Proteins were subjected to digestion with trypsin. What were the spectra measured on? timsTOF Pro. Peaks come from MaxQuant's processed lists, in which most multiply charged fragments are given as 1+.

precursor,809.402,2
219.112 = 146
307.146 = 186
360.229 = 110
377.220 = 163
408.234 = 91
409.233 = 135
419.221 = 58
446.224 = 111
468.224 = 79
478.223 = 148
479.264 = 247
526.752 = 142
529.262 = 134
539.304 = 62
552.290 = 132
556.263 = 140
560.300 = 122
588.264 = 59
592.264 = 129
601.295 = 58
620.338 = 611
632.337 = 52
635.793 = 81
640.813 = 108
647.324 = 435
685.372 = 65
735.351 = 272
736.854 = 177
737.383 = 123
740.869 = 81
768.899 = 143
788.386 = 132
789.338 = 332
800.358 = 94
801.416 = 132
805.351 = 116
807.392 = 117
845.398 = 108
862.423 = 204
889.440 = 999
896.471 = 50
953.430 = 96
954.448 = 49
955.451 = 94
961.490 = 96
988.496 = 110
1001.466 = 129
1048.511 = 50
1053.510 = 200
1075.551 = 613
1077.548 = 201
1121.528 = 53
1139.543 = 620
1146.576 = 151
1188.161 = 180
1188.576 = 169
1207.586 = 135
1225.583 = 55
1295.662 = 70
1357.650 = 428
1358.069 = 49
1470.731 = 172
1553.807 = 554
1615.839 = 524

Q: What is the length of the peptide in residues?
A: It contains 14 residues.

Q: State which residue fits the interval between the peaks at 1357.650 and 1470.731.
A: With a residue mass of 113.084, leucine or isoleucine (L/I) matches the gap of 113.081.

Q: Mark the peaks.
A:
mz,ion
377.22,y3 +TTR
620.34,y5 +KD
735.35,y6 +D
953.43,y8 +M[Oxidation]A
526.75,y9++ +V
1139.54,y10 +S
1357.65,y12 +FA
1470.73,y13 +L
408.23,b3 +FLF
479.26,b4 +A
788.39,y7-H2O
889.44,y8-CH4SO
468.22,y8-H2O++
1121.53,y10-H2O
1146.58,y11-CH4SO
446.22,KDTT internal

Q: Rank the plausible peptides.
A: FLFASVM[Oxidation]ADKDTTR
Confidence: near certain

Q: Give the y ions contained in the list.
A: y3, y5, y6, y8, y9, y10, y12 and y13.